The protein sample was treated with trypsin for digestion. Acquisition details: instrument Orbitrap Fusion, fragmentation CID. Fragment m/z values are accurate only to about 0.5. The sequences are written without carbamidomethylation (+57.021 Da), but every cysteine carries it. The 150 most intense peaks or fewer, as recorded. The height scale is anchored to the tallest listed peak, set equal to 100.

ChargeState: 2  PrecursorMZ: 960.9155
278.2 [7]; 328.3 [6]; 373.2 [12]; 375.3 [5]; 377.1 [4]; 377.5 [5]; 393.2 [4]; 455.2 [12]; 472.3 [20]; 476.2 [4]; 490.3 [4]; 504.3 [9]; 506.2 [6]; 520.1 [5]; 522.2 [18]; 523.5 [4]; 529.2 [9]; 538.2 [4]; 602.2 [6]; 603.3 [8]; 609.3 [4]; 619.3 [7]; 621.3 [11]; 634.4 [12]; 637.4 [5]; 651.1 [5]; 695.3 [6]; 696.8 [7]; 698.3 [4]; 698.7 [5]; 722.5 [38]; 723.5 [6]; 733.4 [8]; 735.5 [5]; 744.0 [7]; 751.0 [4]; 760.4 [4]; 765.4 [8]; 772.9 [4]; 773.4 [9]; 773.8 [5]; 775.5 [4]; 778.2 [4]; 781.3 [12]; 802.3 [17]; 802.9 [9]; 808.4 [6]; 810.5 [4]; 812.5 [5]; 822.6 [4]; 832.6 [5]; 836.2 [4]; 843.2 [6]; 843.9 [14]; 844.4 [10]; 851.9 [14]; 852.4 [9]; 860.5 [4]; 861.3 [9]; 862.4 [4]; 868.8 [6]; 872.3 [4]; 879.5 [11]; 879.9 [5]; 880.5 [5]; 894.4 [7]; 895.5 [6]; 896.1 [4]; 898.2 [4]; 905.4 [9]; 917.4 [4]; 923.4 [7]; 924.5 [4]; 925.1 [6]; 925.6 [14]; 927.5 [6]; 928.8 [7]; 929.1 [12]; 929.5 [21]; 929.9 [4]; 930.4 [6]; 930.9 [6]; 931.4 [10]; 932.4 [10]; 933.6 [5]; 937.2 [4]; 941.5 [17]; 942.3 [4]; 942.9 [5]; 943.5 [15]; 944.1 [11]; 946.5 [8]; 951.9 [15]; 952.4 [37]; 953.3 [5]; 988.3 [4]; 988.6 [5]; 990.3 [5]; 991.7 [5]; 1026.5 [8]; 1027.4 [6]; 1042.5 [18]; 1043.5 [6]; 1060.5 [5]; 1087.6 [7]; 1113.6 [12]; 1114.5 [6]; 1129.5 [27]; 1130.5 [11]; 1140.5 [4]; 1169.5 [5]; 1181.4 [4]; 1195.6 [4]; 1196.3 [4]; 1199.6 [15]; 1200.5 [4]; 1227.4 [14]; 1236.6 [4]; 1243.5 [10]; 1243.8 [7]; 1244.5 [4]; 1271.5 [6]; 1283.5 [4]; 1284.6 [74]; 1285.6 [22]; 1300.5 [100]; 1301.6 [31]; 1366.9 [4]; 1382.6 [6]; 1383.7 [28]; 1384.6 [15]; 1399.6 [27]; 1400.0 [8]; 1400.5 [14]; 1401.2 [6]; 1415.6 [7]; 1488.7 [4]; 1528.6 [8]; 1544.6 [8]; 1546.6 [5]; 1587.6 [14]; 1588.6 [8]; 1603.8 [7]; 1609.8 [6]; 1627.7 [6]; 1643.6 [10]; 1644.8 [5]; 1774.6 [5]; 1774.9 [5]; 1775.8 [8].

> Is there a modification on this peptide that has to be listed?
Yes, the peptide bears oxidation on M12.

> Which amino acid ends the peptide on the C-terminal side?
It is lysine (K).

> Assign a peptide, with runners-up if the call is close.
{"MSVGFVGNSTCM[+15.9949]QEVMK": "almost certain"}

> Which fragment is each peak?
278.2 → y2
375.3 → b4
504.3 → b5-H2O
506.2 → y4
522.2 → b5
603.3 → b6-H2O
621.3 → b6
634.4 → y5
775.5 → b8-NH3
781.3 → y6
802.3 → y14^2
851.9 → y15^2
861.3 → b9-H2O
879.5 → b9
923.4 → y7-H2O
924.5 → y7-H2O iso1
941.5 → y7
951.9 → precursor-H2O^2
1042.5 → y8
1043.5 → y8 iso1
1129.5 → y9
1130.5 → y9 iso1
1140.5 → b11
1243.5 → y10
1283.5 → y11-NH3
1300.5 → y11
1301.6 → y11 iso1
1382.6 → y12-NH3
1399.6 → y12
1415.6 → b13
1544.6 → b14
1603.8 → y14
1643.6 → b15
1774.9 → b16